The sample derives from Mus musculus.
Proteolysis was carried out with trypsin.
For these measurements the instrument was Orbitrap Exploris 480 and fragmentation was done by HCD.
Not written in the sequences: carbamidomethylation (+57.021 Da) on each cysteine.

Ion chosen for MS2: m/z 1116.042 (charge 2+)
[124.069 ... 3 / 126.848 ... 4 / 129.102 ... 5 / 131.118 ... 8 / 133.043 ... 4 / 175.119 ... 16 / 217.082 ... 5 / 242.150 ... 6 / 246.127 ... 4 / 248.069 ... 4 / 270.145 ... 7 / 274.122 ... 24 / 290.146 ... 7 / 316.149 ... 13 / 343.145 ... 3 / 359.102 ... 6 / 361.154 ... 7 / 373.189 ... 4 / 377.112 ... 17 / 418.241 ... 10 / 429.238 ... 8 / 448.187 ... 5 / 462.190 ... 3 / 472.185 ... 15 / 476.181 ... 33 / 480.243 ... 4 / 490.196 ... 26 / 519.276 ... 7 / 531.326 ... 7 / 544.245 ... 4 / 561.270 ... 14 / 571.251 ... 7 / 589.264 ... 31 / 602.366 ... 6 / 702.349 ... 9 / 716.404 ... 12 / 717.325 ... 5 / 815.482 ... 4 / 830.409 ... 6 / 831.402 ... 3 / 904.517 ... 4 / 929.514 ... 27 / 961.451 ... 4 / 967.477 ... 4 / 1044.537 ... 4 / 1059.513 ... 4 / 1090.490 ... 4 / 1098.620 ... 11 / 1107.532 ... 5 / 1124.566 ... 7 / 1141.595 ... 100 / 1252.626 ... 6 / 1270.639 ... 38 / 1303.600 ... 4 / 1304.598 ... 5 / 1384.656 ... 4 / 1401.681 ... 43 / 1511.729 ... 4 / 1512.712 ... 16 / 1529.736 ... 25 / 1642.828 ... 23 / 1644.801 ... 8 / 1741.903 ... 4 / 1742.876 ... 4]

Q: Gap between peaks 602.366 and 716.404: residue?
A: A residue mass of 114.043, that of asparagine (N), matches the observed gap of 114.038.

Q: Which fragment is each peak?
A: 133.043 -> imm. C(cam) | 175.119 -> y1 | 217.082 -> int. SE | 242.150 -> int. LQ | 246.127 -> a2 | 248.069 -> int. CS | 274.122 -> b2 | 290.146 -> y2 | 316.149 -> int. SEV | 343.145 -> b3-H2O | 359.102 -> int. CSE-H2O | 361.154 -> b3 | 373.189 -> int. LQM | 377.112 -> int. CSE | 418.241 -> y3 | 472.185 -> b4-H2O | 476.181 -> int. CSEV | 490.196 -> b4 | 531.326 -> y4 | 561.270 -> a5 | 571.251 -> b5-H2O | 589.264 -> b5 | 602.366 -> y5 | 702.349 -> b6 | 716.404 -> y6 | 830.409 -> b7 | 929.514 -> y8 | 961.451 -> b8 | 1044.537 -> y9 | 1090.490 -> b9 | 1107.532 -> precursor-NH3++ | 1124.566 -> y10-NH3 | 1141.595 -> y10 | 1252.626 -> y11-H2O | 1270.639 -> y11 | 1384.656 -> y12-NH3 | 1401.681 -> y12 | 1511.729 -> y13-H2O | 1512.712 -> y13-NH3 | 1529.736 -> y13 | 1642.828 -> y14 | 1741.903 -> y15

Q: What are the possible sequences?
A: ICSEVLQMEPDNVNALKDR, 99%

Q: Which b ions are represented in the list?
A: b2, b3, b4, b5, b6, b7, b8 and b9.

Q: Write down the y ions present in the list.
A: y1, y2, y3, y4, y5, y6, y8, y9, y10, y11, y12, y13, y14 and y15.

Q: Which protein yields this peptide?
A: DnaJ homolog subfamily C member 3 (Dnajc3, Q91YW3), residues 328 to 346.